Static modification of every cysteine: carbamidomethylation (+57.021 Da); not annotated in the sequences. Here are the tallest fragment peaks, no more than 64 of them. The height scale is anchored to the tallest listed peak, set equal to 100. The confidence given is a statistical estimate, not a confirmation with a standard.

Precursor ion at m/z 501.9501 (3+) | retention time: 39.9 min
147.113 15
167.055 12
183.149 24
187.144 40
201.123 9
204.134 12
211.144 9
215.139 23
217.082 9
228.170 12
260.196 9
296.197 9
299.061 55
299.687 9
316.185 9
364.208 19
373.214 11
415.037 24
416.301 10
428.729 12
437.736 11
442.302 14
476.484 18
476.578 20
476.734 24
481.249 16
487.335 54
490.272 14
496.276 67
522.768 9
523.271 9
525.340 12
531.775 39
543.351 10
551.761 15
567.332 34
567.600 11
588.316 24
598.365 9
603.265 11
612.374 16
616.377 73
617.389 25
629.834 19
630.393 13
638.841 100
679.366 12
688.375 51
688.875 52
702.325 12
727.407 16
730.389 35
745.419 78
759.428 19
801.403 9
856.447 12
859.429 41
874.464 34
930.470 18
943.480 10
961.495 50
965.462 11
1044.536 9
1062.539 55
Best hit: KVTLTSEEEARLK
Assignment confidence: secure, 99%
Modified residues: none
Elemental formula: C64H114N18O23
Calculated mass: 1502.8304 Da
Matched intensity: 71%
Source protein: L-lactate dehydrogenase A chain (LDHA, P00338)
Location: 305-317
Species: Homo sapiens
Measured neutral mass: 1502.828 Da
Fragment matches: y1 (147.113) | internal-TL-CO (187.144) | internal-VT (201.123) | b2-NH3 (211.144) | internal-TL (215.139) | internal-SE (217.082) | b2 (228.170) | y2 (260.196) | y5-H2O^2 (299.687) | internal-TLT (316.185) | y6-H2O^2 (364.208) | y6^2 (373.214) | y3 (416.301) | y7-H2O^2 (428.729) | y7^2 (437.736) | b4 (442.302) | y8^2 (481.249) | y4 (487.335) | precursor-NH3^3 (496.276) | y9-H2O^2 (522.768) | y9-H2O^2+i (523.271) | b5-H2O (525.340) | y9^2 (531.775) | b5 (543.351) | y10^2 (588.316) | y5-H2O (598.365) | b6-H2O (612.374) | y5 (616.377) | y11-H2O^2 (629.834) | y11^2 (638.841) | b12^2 (679.366) | y12^2 (688.375) | y12^2+i (688.875) | y6-H2O (727.407) | y6 (745.419) | b7 (759.428) | y7-H2O (856.447) | y7 (874.464) | y8-H2O (943.480) | y8 (961.495) | y9-H2O (1044.536) | y9 (1062.539)

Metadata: The sample derives from Homo sapiens. Sample conditions: strain: NB4; material: cells; medium: RPMI-1640; method: label-free nanoLC-MS/MS, Q Exactive, Top10 HCD. Fragmentation type: HCD.